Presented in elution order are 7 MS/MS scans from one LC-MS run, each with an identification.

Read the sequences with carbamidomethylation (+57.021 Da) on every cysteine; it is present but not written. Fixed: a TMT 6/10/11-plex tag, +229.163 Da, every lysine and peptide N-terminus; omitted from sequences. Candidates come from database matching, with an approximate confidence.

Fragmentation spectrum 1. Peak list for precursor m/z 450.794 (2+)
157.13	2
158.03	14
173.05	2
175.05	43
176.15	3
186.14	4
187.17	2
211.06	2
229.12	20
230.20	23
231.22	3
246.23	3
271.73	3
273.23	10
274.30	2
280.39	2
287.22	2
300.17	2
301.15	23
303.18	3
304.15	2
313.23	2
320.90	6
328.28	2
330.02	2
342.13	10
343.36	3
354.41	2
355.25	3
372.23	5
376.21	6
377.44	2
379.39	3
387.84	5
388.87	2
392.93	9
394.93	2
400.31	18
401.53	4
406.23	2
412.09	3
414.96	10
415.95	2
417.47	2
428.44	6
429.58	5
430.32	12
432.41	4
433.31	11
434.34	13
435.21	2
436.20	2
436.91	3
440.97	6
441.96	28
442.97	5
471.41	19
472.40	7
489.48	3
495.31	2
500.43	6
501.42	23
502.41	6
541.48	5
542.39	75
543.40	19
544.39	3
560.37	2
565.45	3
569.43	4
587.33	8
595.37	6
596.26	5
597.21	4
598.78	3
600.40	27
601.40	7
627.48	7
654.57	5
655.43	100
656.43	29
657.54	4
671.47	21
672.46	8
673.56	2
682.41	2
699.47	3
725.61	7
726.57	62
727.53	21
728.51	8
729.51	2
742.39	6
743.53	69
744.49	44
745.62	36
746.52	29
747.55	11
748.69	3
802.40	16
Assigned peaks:
- 157.13: y1-18
- 158.03: y1-17
- 175.05: y1
- 229.12: y2-17
- 246.23: y2
- 273.23: a1
- 301.15: b1
- 372.23: a2
- 400.31: b2
- 430.32: y4
- 441.96: precursor-18^2
- 471.41: b3
- 472.40: b3 iso1
- 501.42: y5
- 502.41: y5 iso1
- 542.39: b4
- 543.40: b4 iso1
- 600.40: y6
- 601.40: y6 iso1
- 655.43: b5
- 656.43: b5 iso1
- 726.57: b6
- 727.53: b6 iso1
Assignment: AVAAIAR
Reliability: secure
Calculated mass: 899.5755 Da | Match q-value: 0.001

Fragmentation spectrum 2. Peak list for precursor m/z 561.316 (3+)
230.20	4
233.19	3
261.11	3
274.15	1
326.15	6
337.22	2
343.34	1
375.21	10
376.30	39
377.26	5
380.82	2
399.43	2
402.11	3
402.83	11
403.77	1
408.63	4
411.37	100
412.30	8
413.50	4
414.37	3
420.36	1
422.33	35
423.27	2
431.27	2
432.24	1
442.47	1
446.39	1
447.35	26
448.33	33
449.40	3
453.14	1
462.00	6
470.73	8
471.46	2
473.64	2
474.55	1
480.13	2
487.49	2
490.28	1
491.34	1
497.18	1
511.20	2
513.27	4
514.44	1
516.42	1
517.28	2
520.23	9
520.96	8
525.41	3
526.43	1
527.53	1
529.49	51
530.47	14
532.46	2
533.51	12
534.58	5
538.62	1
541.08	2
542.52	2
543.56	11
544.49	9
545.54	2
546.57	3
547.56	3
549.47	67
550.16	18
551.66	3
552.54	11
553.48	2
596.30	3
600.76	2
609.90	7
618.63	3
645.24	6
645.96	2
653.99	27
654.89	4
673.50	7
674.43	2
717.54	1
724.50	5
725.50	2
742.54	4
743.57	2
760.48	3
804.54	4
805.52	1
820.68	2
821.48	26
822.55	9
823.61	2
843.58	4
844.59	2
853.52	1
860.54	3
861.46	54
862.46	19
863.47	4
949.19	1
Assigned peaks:
- 376.30: y1
- 377.26: y1 iso1
- 411.37: y5^2
- 422.33: b6-18^2
- 447.35: y2
- 462.00: y6^2
- 513.27: b3
- 514.44: b3 iso1
- 552.54: b8-18^2
- 653.99: b10^2
- 673.50: b4
- 674.43: b4 iso1
- 724.50: y4
- 725.50: y4 iso1
- 760.48: b5
- 821.48: y5
- 822.55: y5 iso1
- 861.46: b6
- 862.46: b6 iso1
Assignment: IVACSTPYNAK
Reliability: secure
Calculated mass: 1680.9275 Da | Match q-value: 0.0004

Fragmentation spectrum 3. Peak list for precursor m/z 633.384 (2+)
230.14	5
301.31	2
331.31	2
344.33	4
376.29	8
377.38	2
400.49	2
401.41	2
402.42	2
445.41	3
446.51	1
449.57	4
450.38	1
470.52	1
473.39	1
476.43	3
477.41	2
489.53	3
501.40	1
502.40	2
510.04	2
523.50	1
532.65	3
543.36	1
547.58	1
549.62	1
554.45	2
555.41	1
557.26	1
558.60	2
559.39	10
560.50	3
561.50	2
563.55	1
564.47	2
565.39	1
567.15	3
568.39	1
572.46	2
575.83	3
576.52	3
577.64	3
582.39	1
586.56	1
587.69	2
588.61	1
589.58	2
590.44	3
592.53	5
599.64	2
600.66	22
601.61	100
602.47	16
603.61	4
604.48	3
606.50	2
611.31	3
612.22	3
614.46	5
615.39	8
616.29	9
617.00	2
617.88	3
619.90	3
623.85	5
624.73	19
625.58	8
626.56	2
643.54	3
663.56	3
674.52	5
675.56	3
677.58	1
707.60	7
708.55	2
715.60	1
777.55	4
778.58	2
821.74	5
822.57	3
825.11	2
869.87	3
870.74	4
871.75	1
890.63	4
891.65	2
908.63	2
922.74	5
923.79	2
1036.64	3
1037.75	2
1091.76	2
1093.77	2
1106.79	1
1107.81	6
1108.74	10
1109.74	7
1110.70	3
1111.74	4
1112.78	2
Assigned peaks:
- 344.33: b1
- 376.29: y1
- 377.38: y1 iso1
- 445.41: b2
- 489.53: y2
- 592.53: b3
- 624.73: precursor-18^2
- 663.56: b4
- 674.52: y4
- 675.56: y4 iso1
- 777.55: b5
- 778.58: b5 iso1
- 821.74: y5
- 822.57: y5 iso1
- 890.63: b6
- 891.65: b6 iso1
- 922.74: y6
- 923.79: y6 iso1
Assignment: NTFANIK
Reliability: probable
Calculated mass: 1264.7545 Da | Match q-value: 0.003

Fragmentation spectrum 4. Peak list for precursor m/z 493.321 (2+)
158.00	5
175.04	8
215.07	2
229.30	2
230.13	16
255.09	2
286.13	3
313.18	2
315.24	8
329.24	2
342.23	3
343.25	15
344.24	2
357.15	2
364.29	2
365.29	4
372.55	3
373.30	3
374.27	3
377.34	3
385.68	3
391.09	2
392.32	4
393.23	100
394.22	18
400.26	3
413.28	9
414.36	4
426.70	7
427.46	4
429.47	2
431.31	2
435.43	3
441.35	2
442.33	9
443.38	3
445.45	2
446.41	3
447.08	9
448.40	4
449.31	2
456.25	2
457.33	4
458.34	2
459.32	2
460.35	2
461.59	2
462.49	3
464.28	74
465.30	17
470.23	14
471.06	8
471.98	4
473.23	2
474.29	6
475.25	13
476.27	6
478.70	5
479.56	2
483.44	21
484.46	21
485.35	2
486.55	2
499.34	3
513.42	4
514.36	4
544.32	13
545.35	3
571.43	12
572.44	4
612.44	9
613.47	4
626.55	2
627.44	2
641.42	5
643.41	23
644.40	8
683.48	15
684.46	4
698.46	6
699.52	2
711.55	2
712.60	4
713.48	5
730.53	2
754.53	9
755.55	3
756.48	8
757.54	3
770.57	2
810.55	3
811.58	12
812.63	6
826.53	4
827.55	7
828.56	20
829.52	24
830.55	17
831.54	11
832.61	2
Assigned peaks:
- 175.04: y1
- 286.13: y3-17
- 315.24: a1
- 343.25: b1
- 442.33: b2
- 443.38: b2 iso1
- 499.34: b3
- 544.32: y6
- 545.35: y6 iso1
- 612.44: b4
- 613.47: b4 iso1
- 643.41: y7
- 644.40: y7 iso1
- 683.48: b5
- 684.46: b5 iso1
- 754.53: b6
- 755.55: b6 iso1
- 811.58: b7
- 812.63: b7 iso1
Assignment: LVGLAAGR
Reliability: secure
Calculated mass: 984.6283 Da | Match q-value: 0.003

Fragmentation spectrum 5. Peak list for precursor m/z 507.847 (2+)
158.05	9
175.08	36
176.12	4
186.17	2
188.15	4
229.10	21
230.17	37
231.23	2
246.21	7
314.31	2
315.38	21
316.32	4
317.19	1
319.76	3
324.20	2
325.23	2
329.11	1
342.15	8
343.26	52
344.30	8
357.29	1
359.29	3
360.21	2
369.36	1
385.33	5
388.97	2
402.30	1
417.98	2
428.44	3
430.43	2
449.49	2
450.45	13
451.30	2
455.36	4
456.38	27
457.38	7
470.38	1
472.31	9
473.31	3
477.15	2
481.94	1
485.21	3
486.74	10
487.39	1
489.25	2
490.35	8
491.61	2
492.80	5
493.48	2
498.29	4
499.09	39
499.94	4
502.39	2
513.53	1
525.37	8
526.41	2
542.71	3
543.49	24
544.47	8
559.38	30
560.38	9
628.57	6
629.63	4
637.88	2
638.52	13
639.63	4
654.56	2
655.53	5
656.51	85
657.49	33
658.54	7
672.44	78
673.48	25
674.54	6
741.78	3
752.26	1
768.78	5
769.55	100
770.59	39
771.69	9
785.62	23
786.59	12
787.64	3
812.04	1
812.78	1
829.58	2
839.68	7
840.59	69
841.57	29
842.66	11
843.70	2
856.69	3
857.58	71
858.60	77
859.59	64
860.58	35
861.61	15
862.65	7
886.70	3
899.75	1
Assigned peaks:
- 158.05: y1-17
- 175.08: y1
- 229.10: y2-17
- 246.21: y2
- 315.38: a1
- 342.15: y3-17
- 343.26: b1
- 359.29: y3
- 428.44: a2
- 455.36: y4-17
- 456.38: b2
- 457.38: b2 iso1
- 472.31: y4
- 473.31: y4 iso1
- 499.09: precursor-18^2
- 525.37: b3-18
- 526.41: b3-18 iso1
- 543.49: b3
- 544.47: b3 iso1
- 559.38: y5
- 560.38: y5 iso1
- 638.52: b4-18
- 639.63: b4-18 iso1
- 656.51: b4
- 657.49: b4 iso1
- 672.44: y6
- 673.48: y6 iso1
- 769.55: b5
- 770.59: b5 iso1
- 840.59: b6
- 841.57: b6 iso1
Assignment: LLSLLAR
Reliability: secure
Calculated mass: 1013.6800 Da | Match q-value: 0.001

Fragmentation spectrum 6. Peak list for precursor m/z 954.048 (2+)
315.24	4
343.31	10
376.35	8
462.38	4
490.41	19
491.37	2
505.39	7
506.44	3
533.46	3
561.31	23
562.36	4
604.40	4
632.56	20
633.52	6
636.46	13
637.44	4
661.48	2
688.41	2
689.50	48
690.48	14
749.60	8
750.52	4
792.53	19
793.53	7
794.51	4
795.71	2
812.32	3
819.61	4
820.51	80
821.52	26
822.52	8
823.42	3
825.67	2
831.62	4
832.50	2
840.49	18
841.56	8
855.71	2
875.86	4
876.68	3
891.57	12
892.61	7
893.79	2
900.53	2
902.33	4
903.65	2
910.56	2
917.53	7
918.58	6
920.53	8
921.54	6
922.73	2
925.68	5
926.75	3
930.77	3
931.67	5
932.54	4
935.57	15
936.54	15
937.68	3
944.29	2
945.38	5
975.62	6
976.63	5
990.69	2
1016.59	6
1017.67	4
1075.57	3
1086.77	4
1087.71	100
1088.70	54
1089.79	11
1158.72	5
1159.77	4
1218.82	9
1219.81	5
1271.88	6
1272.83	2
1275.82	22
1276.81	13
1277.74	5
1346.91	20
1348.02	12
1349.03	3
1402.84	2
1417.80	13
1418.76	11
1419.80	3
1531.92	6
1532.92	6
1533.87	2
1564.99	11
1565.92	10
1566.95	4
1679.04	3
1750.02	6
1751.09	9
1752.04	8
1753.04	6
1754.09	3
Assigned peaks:
- 315.24: a1
- 343.31: b1
- 376.35: y1
- 462.38: a2
- 490.41: b2
- 491.37: b2 iso1
- 505.39: y2
- 506.44: y2 iso1
- 533.46: a3
- 561.31: b3
- 562.36: b3 iso1
- 604.40: a4
- 632.56: b4
- 633.52: b4 iso1
- 636.46: y3
- 637.44: y3 iso1
- 661.48: a5
- 689.50: b5
- 690.48: b5 iso1
- 749.60: y4
- 750.52: y4 iso1
- 792.53: a6
- 820.51: y5 or b6
- 891.57: y6
- 892.61: y6 iso1
- 900.53: b7-17
- 917.53: b7
- 990.69: y7
- 1016.59: b8
- 1017.67: b8 iso1
- 1087.71: y8
- 1088.70: y8 iso1
- 1158.72: b10
- 1159.77: b10 iso1
- 1218.82: y9
- 1219.81: y9 iso1
- 1271.88: b11
- 1272.83: b11 iso1
- 1275.82: y10
- 1276.81: y10 iso1
- 1346.91: y11
- 1348.02: y11 iso1
- 1402.84: b12
- 1417.80: y12
- 1418.76: y12 iso1
- 1531.92: b13
- 1532.92: b13 iso1
- 1564.99: y13
- 1565.92: y13 iso1
Assignment: LFAAGMPVAALMEK
Reliability: secure
Calculated mass: 1906.0826 Da | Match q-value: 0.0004

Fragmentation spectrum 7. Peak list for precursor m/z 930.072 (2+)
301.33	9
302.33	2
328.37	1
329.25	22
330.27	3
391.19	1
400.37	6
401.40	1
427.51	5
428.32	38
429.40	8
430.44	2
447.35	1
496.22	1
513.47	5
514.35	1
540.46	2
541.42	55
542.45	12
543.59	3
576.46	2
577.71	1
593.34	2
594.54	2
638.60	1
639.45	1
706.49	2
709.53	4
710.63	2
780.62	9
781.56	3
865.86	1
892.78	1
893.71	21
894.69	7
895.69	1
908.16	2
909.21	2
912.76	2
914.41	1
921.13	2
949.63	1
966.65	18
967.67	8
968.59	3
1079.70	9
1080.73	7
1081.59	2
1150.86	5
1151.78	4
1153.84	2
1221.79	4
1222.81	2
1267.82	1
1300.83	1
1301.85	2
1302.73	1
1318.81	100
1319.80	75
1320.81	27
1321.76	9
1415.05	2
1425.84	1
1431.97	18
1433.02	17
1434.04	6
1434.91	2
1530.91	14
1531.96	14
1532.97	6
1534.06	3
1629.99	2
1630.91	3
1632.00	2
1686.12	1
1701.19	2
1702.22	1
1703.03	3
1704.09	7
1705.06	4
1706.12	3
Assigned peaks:
- 301.33: a1
- 329.25: b1
- 400.37: a2
- 428.32: b2
- 513.47: a3
- 540.46: y9^2
- 541.42: b3
- 542.45: b3 iso1
- 593.34: y5
- 706.49: y6
- 709.53: b5
- 710.63: b5 iso1
- 780.62: b6
- 781.56: b6 iso1
- 893.71: b7
- 894.69: b7 iso1
- 966.65: y8
- 967.67: y8 iso1
- 1079.70: y9
- 1080.73: y9 iso1
- 1150.86: y10
- 1151.78: y10 iso1
- 1153.84: b9
- 1221.79: y11
- 1222.81: y11 iso1
- 1301.85: y12-17
- 1302.73: y12-17 iso1
- 1318.81: y12
- 1319.80: y12 iso1
- 1431.97: y13
- 1433.02: y13 iso1
- 1530.91: y14
- 1531.96: y14 iso1
Assignment: VVLPAALPYIFTGLR
Reliability: secure
Calculated mass: 1858.1283 Da | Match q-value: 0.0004

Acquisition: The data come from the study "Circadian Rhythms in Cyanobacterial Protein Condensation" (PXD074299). The biological material was derived from Synechococcus elongatus PCC 7942 = FACHB-805. Protease: trypsin. Which instrument and fragmentation? Orbitrap Fusion Lumos and CID. The fragment scans are low resolution (about ±0.5 m/z).